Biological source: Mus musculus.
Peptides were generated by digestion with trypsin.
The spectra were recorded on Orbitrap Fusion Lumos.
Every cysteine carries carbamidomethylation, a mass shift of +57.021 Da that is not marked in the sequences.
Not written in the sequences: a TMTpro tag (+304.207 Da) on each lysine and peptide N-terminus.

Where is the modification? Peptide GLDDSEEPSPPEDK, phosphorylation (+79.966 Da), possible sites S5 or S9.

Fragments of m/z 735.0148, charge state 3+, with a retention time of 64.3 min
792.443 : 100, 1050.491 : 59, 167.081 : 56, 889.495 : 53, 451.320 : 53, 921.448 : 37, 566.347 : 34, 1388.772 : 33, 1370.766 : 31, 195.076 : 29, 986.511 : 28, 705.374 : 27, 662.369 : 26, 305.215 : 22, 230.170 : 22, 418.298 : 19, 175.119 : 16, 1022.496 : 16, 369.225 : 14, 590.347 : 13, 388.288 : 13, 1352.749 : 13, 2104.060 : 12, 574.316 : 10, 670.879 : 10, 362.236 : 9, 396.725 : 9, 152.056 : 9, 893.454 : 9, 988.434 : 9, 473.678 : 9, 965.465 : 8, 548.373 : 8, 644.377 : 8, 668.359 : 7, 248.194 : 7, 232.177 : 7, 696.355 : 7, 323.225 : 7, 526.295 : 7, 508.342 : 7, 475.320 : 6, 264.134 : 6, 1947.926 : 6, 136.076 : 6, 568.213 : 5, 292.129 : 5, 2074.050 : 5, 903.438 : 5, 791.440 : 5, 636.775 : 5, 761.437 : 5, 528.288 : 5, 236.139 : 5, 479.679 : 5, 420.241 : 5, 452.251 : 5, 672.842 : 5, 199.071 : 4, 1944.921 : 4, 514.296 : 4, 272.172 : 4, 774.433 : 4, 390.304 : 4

S9 is the site: GLDDSEEPS[Phospho]PPEDK. Checked against b6 at 921.448 and b7 at 1050.491: S9 fits, no fit for S5.

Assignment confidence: 0.99
Identified fragments:
305.215,intact tag
362.236,b1
396.725,y4^2
451.320,y1
475.320,b2
528.288,y7-H3PO4^2
566.347,y2
590.347,b3
705.374,b4
774.433,y4-H2O
792.443,y4
889.495,y5
893.454,a6
903.438,b6-H2O
921.448,b6
1022.496,a7
1050.491,b7